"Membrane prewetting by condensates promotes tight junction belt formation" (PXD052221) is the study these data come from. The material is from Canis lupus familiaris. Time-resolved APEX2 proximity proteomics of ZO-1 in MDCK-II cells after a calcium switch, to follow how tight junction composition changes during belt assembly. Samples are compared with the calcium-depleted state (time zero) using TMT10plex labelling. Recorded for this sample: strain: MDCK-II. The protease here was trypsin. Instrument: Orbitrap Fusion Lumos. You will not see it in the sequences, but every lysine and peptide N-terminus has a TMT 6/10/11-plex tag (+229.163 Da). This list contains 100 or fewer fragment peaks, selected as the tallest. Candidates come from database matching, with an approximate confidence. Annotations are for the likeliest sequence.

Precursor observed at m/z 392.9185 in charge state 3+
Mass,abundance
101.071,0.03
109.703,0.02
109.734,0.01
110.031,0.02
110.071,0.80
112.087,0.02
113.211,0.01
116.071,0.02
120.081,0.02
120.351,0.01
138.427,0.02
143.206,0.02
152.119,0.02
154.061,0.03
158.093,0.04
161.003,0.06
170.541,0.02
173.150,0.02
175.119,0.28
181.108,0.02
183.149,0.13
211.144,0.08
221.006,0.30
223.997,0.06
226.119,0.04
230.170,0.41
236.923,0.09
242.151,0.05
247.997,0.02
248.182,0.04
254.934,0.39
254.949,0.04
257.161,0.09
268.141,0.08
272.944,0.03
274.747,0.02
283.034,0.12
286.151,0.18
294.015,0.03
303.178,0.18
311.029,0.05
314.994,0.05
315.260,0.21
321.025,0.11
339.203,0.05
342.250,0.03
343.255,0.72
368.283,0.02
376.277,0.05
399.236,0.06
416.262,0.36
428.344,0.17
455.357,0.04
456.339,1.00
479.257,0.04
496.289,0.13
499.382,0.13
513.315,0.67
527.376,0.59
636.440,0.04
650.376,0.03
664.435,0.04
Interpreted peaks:
  175.119 y1
  303.178 y2
  416.262 y3
  513.315 y4
  257.161 y4(2+)
  650.376 y5
  343.255 b1
  456.339 b2
  527.376 b3
  664.435 b4
  158.093 y1-NH3
  286.151 y2-NH3
  399.236 y3-NH3
  496.289 y4-NH3
  315.260 a1
  428.344 a2
  499.382 a3
  636.440 a4
  183.149 internal PL-CO
  211.144 internal PL
  242.151 internal LQ
  339.203 internal PLQ
  101.071 immonium Q
  110.071 immonium H
  112.087 immonium R-NH3
  230.170 tag ion
Best match: LLAHPLQR 99%
PTMs: only the fixed ones | Theoretical neutral mass: 1175.7342 Da | Precursor mass error: -0.4 ppm | Intensity explained: 77% | Organism: Canis lupus | Measured neutral mass: 1175.734 Da | Residues whose order the peaks leave open: none